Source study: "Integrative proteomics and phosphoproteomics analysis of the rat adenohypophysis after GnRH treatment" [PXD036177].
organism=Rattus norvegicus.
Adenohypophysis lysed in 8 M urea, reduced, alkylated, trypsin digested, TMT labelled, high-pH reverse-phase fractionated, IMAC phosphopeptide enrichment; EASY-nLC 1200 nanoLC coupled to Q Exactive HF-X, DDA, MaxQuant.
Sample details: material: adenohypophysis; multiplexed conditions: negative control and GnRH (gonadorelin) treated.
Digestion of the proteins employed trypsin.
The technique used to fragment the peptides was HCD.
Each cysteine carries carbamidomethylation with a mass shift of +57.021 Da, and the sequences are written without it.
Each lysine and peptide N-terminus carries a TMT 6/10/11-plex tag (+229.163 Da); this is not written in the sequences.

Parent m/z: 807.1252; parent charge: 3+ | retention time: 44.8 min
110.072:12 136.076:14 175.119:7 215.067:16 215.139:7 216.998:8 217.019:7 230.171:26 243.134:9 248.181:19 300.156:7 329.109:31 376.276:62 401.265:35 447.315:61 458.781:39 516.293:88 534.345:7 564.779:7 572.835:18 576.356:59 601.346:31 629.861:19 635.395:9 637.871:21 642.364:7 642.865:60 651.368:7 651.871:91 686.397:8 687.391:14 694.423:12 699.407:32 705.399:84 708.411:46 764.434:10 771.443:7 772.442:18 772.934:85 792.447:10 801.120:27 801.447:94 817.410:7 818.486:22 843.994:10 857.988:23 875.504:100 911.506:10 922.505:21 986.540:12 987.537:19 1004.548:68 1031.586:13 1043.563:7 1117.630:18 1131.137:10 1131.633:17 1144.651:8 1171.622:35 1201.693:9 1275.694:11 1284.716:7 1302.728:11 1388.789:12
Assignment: KVDDDLGTIEGLEEAK
Confidence in the match: almost certain, 99%
Precursor error: +3.1 ppm
Intensity explained: 79%
Backbone bonds with an ion: 13 of 15
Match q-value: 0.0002
Taxon: Rattus norvegicus
Precursor neutral mass: 2418.354 Da
Peak labels: [(376.276, "y1+"), (447.315, "y2+"), (576.356, "y3+"), (705.399, "y4+"), (818.486, "y5+"), (875.504, "y6+"), (1004.548, "y7+"), (1117.630, "y8+"), (1275.694, "y10+"), (1388.789, "y11+"), (401.265, "b3++"), (458.781, "b4++"), (1031.586, "b5+"), (516.293, "b5++"), (1144.651, "b6+"), (572.835, "b6++"), (1201.693, "b7+"), (601.346, "b7++"), (1302.728, "b8+"), (651.871, "b8++"), (708.411, "b9++"), (772.934, "b10++"), (801.447, "b11++"), (857.988, "b12++"), (922.505, "b13++"), (687.391, "y4-H2O+"), (986.540, "y7-H2O+"), (1284.716, "b8-H2O+"), (642.865, "b8-H2O++"), (699.407, "b9-H2O++"), (792.447, "b11-H2O++"), (801.120, "precursor-H2O+++"), (215.139, "internal-TI"), (243.134, "internal-IE"), (300.156, "internal-IEG"), (230.171, "whole tag")]